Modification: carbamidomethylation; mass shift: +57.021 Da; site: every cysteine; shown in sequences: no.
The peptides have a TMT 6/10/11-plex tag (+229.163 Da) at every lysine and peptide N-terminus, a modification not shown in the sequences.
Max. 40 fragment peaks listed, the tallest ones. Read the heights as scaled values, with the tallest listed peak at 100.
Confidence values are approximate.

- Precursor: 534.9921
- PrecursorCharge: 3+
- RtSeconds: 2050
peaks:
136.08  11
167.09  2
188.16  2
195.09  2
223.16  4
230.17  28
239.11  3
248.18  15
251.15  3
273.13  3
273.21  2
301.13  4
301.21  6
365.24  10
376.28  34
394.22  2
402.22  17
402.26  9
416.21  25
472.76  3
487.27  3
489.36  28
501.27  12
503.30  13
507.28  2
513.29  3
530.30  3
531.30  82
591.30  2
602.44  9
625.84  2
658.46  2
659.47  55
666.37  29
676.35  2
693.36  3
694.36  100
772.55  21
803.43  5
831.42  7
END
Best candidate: ATEYHLGLLK 99%
PTMs: only the fixed ones
Protein's organism: Rattus norvegicus
Neutral mass: 1601.954 Da
Fragment assignments:
imm. Y	136.08
int(HL-CO)	223.16
cleaved tag	230.17
int(HL)	251.15
int(YH-CO)	273.13
a1	273.21
int(YH)	301.13
b1	301.21
y1	376.28
b2	402.26
b5++	416.21
b6++	472.76
y2	489.36
b7++	501.27
a3	503.30
b3-H2O	513.29
b3	531.30
y3	602.44
y4	659.47
a4	666.37
b4-H2O	676.35
b4	694.36
y5	772.55
a5	803.43
b5	831.42

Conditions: organism=Rattus norvegicus. Proteins were digested with trypsin. Instrument: Orbitrap Fusion (fragmentation by HCD).